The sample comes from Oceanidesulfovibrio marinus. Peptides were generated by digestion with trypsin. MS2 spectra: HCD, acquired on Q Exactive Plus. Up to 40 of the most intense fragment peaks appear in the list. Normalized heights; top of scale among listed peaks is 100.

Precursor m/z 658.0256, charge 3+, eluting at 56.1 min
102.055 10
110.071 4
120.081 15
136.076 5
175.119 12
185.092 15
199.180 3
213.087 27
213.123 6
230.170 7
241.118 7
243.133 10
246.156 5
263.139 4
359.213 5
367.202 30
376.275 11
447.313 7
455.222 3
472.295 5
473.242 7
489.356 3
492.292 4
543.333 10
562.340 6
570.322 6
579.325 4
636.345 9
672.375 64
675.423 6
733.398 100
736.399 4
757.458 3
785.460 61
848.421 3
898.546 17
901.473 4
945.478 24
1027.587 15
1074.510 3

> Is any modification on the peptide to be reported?
Yes, it carries a TMT 6/10/11-plex tag on the N-terminus.

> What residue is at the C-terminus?
Arginine, i.e. R.

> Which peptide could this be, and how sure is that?
[TMT6plex]-ELAELLEPDPGSGLFR 99%

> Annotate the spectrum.
102.055 is imm. E | 120.081 is imm. F | 175.119 is y1 | 185.092 is int PD-CO | 213.087 is int PD | 230.170 is cleaved tag | 243.133 is int EL | 359.213 is b1 | 367.202 is y7^2 | 472.295 is b2 | 473.242 is y9^2 | 492.292 is y4 | 543.333 is b3 | 579.325 is y5 | 636.345 is y6 | 672.375 is b4 | 733.398 is y7 | 785.460 is b5 | 848.421 is y8 | 898.546 is b6 | 945.478 is y9 | 1027.587 is b7 | 1074.510 is y10

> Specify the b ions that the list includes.
b1, b2, b3, b4, b5, b6 and b7.

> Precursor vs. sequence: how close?
The theoretical m/z is 658.0245, which gives an error of +1.7 ppm.